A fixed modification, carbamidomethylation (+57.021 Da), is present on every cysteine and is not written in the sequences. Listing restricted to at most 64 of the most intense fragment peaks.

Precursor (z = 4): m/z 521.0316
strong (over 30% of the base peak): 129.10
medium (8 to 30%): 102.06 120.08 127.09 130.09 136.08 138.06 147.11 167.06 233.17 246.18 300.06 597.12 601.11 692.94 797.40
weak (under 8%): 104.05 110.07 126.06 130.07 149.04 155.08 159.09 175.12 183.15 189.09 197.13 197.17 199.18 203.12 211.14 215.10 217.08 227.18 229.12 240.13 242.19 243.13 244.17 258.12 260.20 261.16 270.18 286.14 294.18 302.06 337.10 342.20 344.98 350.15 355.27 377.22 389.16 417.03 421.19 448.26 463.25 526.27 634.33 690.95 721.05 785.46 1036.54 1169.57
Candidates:
1. LKIIDSEIDEKYWAMVK (confidence 99%)
Elemental formula: C96H153N21O28S
Precursor error: +2.8 ppm
Share of listed intensity explained: 47%
Backbone bonds with an ion: 10 of 16
From protein: Phospho-sugar mutase (pgcA, A0A0B7H150)
Fragment assignments:
102.06  immonium E
104.05  immonium M
129.10  y(1)-18
130.09  y(1)-17
136.08  immonium Y
147.11  y(1)
159.09  immonium W
242.19  b(2)
246.18  y(2)
342.20  IID internal
355.27  b(3)
377.22  y(3)
389.16  WAM internal
421.19  YWA internal
448.26  y(4)
463.25  y(7)(2+)
634.33  y(5)
797.40  y(6)
1036.54  y(8)-18
1169.57  y(9)

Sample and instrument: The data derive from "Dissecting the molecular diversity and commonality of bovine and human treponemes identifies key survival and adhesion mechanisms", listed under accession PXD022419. Enzyme: trypsin. Acquisition instrument: Q Exactive.